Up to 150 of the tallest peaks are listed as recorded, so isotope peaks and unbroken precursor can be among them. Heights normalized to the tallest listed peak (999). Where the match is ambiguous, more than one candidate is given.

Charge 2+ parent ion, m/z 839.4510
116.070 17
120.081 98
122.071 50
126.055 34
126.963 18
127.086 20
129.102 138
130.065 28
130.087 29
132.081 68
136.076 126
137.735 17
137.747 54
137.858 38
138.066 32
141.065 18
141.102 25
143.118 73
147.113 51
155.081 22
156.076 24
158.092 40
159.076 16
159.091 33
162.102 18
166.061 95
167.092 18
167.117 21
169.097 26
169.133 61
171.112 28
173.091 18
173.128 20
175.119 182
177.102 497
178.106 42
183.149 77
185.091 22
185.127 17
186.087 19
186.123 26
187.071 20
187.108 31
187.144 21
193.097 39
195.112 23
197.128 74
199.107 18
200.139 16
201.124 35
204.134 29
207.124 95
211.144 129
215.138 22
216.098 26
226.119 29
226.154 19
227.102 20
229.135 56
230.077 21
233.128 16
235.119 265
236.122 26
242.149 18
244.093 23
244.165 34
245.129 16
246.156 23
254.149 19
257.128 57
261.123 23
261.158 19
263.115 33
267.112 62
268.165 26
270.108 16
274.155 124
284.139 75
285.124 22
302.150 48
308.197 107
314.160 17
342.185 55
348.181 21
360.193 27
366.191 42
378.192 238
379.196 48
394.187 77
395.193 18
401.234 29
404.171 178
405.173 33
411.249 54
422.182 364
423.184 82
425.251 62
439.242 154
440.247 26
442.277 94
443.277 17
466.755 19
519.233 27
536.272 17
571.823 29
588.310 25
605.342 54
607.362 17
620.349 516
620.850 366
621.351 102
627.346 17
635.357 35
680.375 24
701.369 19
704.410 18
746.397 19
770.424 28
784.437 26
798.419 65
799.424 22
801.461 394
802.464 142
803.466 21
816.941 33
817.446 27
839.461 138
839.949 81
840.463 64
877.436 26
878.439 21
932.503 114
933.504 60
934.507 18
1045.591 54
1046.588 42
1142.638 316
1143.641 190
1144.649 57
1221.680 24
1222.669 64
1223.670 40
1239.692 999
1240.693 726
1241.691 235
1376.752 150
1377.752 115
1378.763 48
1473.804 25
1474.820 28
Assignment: (+57.02)-FPHPPLMPVYPVAR [fairly confident]
Mods: carbamidomethylation on the N-terminus | Molecular formula: C81H120N20O17S | Theoretical neutral mass: 1676.8861 Da | Error: +0.8 ppm | Explained intensity: 68% | Bonds covered: 12 of 13 | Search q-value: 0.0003 | Source protein: Stringent starvation protein A (sspA, P0ACA5) | Residues: 83-96 | Species: Escherichia coli | Order taken from the database: P11-V12
Peak identities:
- F immonium, 120.081
- Y immonium, 136.076
- int. VA-CO, 143.118
- y1-NH3+, 158.092
- int. PP-CO, 167.117
- int. PV-CO, 169.133
- int. VA, 171.112
- y1+, 175.119
- a1+, 177.102
- a1+ isotope, 178.106
- int. PL-CO, 183.149
- int. PP, 195.112
- int. PV, 197.128
- int. PH-CO, 207.124
- int. PL, 211.144
- int. YP-CO, 233.128
- int. PH, 235.119
- int. PH isotope, 236.122
- y2+, 246.156
- int. YP, 261.123
- int. PVA, 268.165
- a2+, 274.155
- b2-H2O+, 284.139
- b2+, 302.150
- int. PPL, 308.197
- int. PLM, 342.185
- int. PVY, 360.193
- y7++, 401.234
- y4-NH3+, 425.251
- y4+, 442.277
- y4+ isotope, 443.277
- y8++, 466.755
- y10++, 571.823
- y5-NH3+, 588.310
- y5+, 605.342
- y11++, 620.349
- y11++ isotope, 620.850
- y11++ 2nd isotope, 621.351
- int. PVYPVA, 627.346
- int. PPLMPV, 635.357
- int. PLMPVY, 701.369
- y6+, 704.410
- b6+, 746.397
- y7-NH3+, 784.437
- y7+, 801.461
- y7+ isotope, 802.464
- y7+ 2nd isotope, 803.466
- b7+, 877.436
- b7+ isotope, 878.439
- y8+, 932.503
- y8+ isotope, 933.504
- y8+ 2nd isotope, 934.507
- y9+, 1045.591
- y9+ isotope, 1046.588
- y10+, 1142.638
- y10+ isotope, 1143.641
- y10+ 2nd isotope, 1144.649
- y11-NH3+, 1222.669
- y11-NH3+ isotope, 1223.670
- y11+, 1239.692
- y11+ isotope, 1240.693
- y11+ 2nd isotope, 1241.691
- y12+, 1376.752
- y12+ isotope, 1377.752
- y12+ 2nd isotope, 1378.763
- y13+, 1473.804
- y13+ isotope, 1474.820

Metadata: organism=Escherichia coli. The digesting enzyme was trypsin. The measurements used Q Exactive as the mass spectrometer and HCD for fragmentation.